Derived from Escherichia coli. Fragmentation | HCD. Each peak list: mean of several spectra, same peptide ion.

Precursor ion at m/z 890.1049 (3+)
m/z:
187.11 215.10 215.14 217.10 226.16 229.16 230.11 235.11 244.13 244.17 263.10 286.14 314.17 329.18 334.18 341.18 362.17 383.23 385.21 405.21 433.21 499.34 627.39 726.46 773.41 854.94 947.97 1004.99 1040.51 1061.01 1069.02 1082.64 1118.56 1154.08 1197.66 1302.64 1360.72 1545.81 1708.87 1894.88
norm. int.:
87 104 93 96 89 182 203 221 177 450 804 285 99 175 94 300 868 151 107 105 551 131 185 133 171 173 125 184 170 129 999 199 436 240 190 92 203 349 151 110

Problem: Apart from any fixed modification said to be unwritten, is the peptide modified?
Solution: None.

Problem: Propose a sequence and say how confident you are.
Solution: {"FDVAVGANDAYGQYDENLVQRVPK": "firm"}

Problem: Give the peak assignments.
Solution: 187.11 internal-DV-CO; 215.10 internal-DV; 226.16 y2-H2O; 235.11 a2; 244.17 y2; 263.10 b2; 286.14 internal-DVA; 334.18 a3; 362.17 b3; 385.21 internal-DVAV; 405.21 a4; 433.21 b4; 499.34 y4; 627.39 y5; 726.46 y6; 773.41 y13++; 854.94 y14++; 947.97 y16++; 1004.99 y17++; 1040.51 y18++; 1069.02 y19++; 1082.64 y9; 1118.56 y20++; 1154.08 y21++; 1197.66 y10; 1360.72 y11; 1545.81 y13; 1708.87 y14

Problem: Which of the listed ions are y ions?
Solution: y2, y4, y5, y6, y9, y10, y11, y13, y14, y16, y17, y18, y19, y20 and y21.

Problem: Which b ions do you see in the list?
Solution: b2, b3 and b4.